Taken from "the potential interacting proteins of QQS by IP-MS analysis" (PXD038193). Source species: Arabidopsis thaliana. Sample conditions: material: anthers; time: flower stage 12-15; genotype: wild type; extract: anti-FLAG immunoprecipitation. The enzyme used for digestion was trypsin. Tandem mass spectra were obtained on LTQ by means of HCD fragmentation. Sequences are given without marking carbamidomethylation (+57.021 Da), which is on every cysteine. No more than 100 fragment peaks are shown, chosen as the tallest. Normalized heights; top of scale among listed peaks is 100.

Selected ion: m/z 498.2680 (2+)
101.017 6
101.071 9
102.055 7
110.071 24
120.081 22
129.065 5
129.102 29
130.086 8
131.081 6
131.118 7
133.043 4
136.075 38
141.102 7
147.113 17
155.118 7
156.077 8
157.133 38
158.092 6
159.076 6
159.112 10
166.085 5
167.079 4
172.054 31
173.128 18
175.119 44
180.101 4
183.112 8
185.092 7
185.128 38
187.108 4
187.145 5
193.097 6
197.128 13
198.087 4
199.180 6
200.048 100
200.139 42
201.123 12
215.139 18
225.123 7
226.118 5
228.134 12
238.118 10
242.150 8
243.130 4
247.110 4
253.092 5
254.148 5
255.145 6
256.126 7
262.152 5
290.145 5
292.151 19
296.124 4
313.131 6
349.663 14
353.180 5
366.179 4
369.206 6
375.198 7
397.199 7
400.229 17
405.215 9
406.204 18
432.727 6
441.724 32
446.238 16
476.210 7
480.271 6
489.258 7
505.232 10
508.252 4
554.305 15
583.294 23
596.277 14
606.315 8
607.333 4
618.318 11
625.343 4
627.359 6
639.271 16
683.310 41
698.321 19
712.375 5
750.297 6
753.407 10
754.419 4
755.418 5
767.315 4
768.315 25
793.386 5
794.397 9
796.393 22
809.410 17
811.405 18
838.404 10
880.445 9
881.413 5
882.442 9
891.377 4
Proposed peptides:
  IALDHAAER - almost certain, 99%
Mods: none
Elemental formula: C42H70N14O14
Precursor mass error: +1.9 ppm
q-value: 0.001
Observed mass: 994.521 Da
Assignments: imm E 102.055 | imm H 110.071 | a2 157.133 | y1-NH3 158.092 | y1 175.119 | b2 185.128 | y5++ 292.151 | y6++ 349.663 | int. LDH 366.179 | y3 375.198 | y7-H2O++ 397.199 | y7++ 406.204 | y8++ 441.724 | y4 446.238 | prec-H2O++ 489.258 | y5 583.294 | y6 698.321 | y7 811.405 | y8 882.442